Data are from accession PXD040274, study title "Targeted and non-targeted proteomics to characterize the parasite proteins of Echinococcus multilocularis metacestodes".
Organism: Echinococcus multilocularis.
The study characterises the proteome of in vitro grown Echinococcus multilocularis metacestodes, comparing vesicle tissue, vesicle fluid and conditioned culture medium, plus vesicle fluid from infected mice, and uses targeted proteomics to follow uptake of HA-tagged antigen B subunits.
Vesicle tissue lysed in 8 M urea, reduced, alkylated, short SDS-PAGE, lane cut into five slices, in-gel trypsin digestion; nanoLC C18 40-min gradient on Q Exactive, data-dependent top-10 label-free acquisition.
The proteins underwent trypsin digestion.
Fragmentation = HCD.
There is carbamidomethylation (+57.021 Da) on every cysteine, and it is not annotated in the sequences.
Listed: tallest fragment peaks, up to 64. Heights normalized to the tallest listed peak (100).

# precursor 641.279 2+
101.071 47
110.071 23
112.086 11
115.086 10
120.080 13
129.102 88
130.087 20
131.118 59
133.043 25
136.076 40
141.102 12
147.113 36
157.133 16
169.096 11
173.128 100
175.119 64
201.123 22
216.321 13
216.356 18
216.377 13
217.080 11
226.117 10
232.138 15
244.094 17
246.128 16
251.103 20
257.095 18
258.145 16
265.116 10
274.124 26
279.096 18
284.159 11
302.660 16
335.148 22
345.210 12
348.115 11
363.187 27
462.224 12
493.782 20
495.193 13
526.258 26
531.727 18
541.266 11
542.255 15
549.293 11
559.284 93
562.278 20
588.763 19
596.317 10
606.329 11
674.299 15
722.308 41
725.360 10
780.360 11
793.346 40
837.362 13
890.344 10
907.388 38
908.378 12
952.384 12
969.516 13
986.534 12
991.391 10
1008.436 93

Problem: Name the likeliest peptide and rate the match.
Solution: LCTNACNICR, probability 99%

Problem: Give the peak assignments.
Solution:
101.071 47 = n/a
110.071 23 = n/a
112.086 11 = imm R-NH3
115.086 10 = n/a
120.080 13 = n/a
129.102 88 = n/a
130.087 20 = n/a
131.118 59 = n/a
133.043 25 = imm C(cam)
136.076 40 = n/a
141.102 12 = n/a
147.113 36 = n/a
157.133 16 = n/a
169.096 11 = n/a
173.128 100 = n/a
175.119 64 = y1
201.123 22 = n/a
216.321 13 = n/a
216.356 18 = n/a
216.377 13 = n/a
217.080 11 = n/a
226.117 10 = n/a
232.138 15 = n/a
244.094 17 = n/a
246.128 16 = a2
251.103 20 = n/a
257.095 18 = n/a
258.145 16 = n/a
265.116 10 = n/a
274.124 26 = b2
279.096 18 = n/a
284.159 11 = n/a
302.660 16 = n/a
335.148 22 = y2
345.210 12 = n/a
348.115 11 = n/a
363.187 27 = n/a
462.224 12 = n/a
493.782 20 = n/a
495.193 13 = n/a
526.258 26 = n/a
531.727 18 = n/a
541.266 11 = n/a
542.255 15 = n/a
549.293 11 = n/a
559.284 93 = n/a
562.278 20 = y4
588.763 19 = n/a
596.317 10 = n/a
606.329 11 = n/a
674.299 15 = n/a
722.308 41 = y5
725.360 10 = n/a
780.360 11 = n/a
793.346 40 = y6
837.362 13 = n/a
890.344 10 = n/a
907.388 38 = y7
908.378 12 = n/a
952.384 12 = n/a
969.516 13 = n/a
986.534 12 = n/a
991.391 10 = n/a
1008.436 93 = y8

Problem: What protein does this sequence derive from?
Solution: Oxalate:formate antiporter (A0A068Y3N5), residues 448 to 457.